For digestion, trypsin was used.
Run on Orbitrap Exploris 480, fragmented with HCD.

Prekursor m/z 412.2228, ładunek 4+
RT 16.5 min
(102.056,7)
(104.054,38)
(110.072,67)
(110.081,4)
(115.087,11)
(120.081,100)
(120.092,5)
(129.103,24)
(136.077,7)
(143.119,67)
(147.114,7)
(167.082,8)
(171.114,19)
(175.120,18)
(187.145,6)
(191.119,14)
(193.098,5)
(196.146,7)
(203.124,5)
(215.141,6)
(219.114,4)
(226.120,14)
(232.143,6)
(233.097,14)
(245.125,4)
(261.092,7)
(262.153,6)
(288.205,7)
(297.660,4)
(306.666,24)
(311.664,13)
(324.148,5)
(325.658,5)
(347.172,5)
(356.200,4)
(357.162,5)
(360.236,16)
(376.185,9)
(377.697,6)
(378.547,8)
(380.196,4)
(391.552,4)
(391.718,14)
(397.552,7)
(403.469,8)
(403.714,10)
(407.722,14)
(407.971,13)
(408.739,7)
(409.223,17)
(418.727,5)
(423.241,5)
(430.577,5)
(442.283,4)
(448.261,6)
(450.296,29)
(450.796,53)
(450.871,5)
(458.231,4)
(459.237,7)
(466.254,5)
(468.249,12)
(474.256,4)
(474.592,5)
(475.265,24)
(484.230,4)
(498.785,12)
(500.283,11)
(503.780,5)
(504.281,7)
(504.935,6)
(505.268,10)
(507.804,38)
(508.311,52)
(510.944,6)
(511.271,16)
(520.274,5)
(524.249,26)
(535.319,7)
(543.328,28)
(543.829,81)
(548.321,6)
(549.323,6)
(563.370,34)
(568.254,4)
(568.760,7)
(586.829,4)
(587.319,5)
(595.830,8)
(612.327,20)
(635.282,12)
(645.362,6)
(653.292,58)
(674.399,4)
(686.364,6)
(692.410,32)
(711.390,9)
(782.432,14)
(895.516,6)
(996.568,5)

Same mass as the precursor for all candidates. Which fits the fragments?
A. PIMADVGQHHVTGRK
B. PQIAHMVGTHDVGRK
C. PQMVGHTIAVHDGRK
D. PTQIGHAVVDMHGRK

C, namely PQMVGHTIAVHDGRK. Count the b and y ions that match: 2 for A, 7 for B, 24 for C and 2 for D.

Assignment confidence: 0.99
Marked peaks: {"104.054": "imm. M", "110.072": "imm. H", "129.103": "y1-H2O", "147.114": "y1", "226.120": "b2", "297.660": "y5-H2O^2", "306.666": "y5^2", "325.658": "b6^2", "356.200": "y6^2", "357.162": "b3", "360.236": "y3", "376.185": "b7^2", "378.547": "y10^3", "391.718": "y7^2", "397.552": "y11^3", "407.722": "prec-H2O^4", "407.971": "prec-NH3^4", "409.223": "int(GHTI)", "423.241": "int(HTIA)", "430.577": "y12^3", "448.261": "y8^2", "459.237": "b9-H2O^2", "468.249": "b9^2", "474.256": "y13^3", "474.592": "y13^3 M+1", "475.265": "y4", "498.785": "y9^2", "586.829": "y11-H2O^2", "587.319": "y11-NH3^2", "595.830": "y11^2", "612.327": "y5", "645.362": "y12^2", "711.390": "y6", "782.432": "y7", "895.516": "y8", "996.568": "y9"}